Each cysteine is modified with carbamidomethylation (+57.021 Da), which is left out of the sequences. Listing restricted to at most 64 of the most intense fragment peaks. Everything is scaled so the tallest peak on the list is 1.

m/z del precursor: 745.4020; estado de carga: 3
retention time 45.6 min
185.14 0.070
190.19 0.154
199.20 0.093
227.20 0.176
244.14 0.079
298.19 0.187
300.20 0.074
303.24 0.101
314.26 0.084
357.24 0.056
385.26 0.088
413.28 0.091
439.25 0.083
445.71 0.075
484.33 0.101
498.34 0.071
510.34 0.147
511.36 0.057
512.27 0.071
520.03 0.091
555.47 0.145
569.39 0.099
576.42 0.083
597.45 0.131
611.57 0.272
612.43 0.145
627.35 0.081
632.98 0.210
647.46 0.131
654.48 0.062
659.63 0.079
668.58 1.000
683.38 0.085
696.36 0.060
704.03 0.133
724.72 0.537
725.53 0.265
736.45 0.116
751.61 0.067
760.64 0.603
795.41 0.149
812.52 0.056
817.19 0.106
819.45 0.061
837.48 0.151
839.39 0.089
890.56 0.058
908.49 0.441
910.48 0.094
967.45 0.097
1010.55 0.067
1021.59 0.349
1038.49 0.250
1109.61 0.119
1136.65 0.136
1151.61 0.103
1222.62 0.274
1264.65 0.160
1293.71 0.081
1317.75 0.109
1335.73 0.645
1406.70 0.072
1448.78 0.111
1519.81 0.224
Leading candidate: LLAPDPETAIDQALALAEVIGGG (prob. 99%)
Modified residues: none
Chemical formula: C99H164N24O34
Calculated mass: 2233.1842 Da
Error: -0.0 ppm
Bonds covered: 15 of 22
Stretches of unproven order: P4-D5, P6-E7, A17-V19
Ion assignments: y3 (190.19), y4 (303.24), b2 (227.20), b3 (298.19), b5 (510.34), b7 (736.45), b8 (837.48), b9 (908.49), b10 (1021.59), b11 (1136.65), b12 (1264.65), b12++ (632.98), b13 (1335.73), b13++ (668.58), b14 (1448.78), b14++ (724.72), b15 (1519.81), b15++ (760.64), b16++ (817.19), b8-H2O (819.45), b9-H2O (890.56), b13-H2O (1317.75), b13-H2O++ (659.63), b15-H2O++ (751.61), a2 (199.20), b5 isotope (511.36)

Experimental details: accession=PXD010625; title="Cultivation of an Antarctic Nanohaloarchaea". The sample: run type: fraction series; organism: Candidatus Nanohaloarchaeum antarcticus with Halorubrum lacusprofundi (enrichment co-culture); material: cells (whole cell protein extract); extract: SDS-PAGE gel slice, in-gel trypsin digest; fraction: gel slice below 52 kDa. The proteins underwent trypsin digestion. The mass spectrometer was Orbitrap Fusion Lumos. Expect fragment mass errors of up to 0.5 m/z.